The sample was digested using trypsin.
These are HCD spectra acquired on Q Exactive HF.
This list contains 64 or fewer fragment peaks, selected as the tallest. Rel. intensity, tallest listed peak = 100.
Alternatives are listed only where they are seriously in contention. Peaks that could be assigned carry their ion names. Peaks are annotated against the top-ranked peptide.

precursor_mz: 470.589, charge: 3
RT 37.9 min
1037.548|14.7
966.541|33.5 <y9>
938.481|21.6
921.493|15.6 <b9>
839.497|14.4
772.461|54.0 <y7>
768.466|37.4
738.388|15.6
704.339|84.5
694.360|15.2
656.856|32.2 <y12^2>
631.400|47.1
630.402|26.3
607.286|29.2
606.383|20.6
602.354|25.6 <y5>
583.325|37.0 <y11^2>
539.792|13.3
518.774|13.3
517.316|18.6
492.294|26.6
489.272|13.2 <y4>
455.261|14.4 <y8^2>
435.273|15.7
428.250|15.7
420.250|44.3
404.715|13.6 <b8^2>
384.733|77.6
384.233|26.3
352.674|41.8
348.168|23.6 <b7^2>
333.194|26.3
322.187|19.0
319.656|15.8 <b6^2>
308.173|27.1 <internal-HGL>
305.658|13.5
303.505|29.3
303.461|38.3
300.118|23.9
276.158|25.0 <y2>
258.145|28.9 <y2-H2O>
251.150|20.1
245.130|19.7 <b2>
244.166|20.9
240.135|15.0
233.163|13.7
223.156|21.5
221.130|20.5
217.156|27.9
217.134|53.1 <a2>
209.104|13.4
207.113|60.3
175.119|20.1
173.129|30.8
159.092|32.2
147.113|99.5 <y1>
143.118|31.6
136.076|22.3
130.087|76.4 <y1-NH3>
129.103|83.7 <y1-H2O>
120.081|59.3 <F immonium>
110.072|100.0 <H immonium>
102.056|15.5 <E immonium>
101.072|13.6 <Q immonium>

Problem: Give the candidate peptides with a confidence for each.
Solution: PFAQGHGLLNVEK, 99%

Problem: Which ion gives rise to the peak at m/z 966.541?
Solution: The ion observed at m/z 966.541 is y9. It represents the last 9 residues (GHGLLNVEK), charge 1+.

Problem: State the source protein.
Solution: Tripeptidyl-peptidase 2 (TppII, Q9V6K1), residues 594 to 606.